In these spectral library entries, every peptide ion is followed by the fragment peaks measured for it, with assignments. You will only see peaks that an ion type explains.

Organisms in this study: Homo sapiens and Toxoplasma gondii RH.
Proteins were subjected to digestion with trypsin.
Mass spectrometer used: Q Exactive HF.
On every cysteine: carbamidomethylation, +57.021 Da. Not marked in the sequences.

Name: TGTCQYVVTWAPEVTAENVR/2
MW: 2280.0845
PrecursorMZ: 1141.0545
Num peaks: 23
289.097 2 internal CQ
388.231 1 y3
402.145 1 b4-H2O
452.163 2 internal CQY
530.199 1 b5-H2O
548.215 2 b5
551.231 1 internal CQYV
588.306 2 y5
689.361 4 y6
693.268 7 b6-H2O
711.274 6 b6
788.425 5 y7
792.335 8 b7-H2O
810.344 7 b7
992.439 4 b9-H2O
997.486 2 y9-NH3
1014.523 93 y9
1085.561 75 y10
1271.638 59 y11
1372.687 100 y12
1471.759 97 y13
1570.828 49 y14
1733.878 25 y15
Est. probability: 99%

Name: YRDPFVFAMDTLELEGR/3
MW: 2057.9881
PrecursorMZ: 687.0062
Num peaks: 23
120.081 18 immonium F
136.076 10 immonium Y
175.120 8 y1
215.139 5 internal TL
232.141 5 y2
243.134 5 internal LE
361.187 4 y3
435.206 7 b3
463.230 5 b7(2+)
474.269 17 y4
651.329 13 a5
679.319 37 b5
716.406 100 y6
778.394 90 b6
799.425 11 y7-H2O
817.441 49 y7
914.456 27 y8-H2O
925.463 66 b7
932.476 90 y8
968.504 21 a8
996.490 61 b8
1063.501 75 y9
1134.567 22 y10
Est. probability: 99%

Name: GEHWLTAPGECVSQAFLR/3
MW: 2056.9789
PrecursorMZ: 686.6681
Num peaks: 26
175.120 3 y1
284.125 5 internal PGE
288.204 2 y2
324.131 6 b3
435.272 5 y3
444.155 5 internal PGEC
482.217 4 a4
506.310 12 y4
510.210 9 b4
595.300 3 a5
617.344 5 y5-NH3
623.298 12 b5
632.312 11 y11(2+)
634.372 13 y5
704.376 6 y6-NH3
706.329 7 b6-H2O
721.401 100 y6
724.339 9 b6
777.368 33 b7-H2O
795.379 40 b7
820.470 39 y7
949.455 7 b9
963.475 5 y8-NH3
980.498 48 y8
1109.544 10 y9
1166.563 32 y10
Est. probability: 99%

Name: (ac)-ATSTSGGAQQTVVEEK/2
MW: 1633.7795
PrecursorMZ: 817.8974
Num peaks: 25
197.093 5 b2-H2O
215.103 5 b2
258.145 5 y2-H2O
276.156 7 y2
284.125 10 b3-H2O
385.173 17 b4-H2O
387.189 16 y3-H2O
405.199 12 y3
472.205 11 b5-H2O
504.268 36 y4
529.231 7 b6-H2O
603.337 14 y5
604.255 4 b7
667.335 5 y13(2+)
675.300 3 b8
704.385 26 y6
815.414 12 y7-NH3
832.447 22 y7
931.419 3 b10
943.479 19 y8-NH3
960.504 25 y8
1088.555 40 y10
1145.582 100 y11
1214.597 15 y12-H2O
1232.616 94 y12
Est. probability: 99%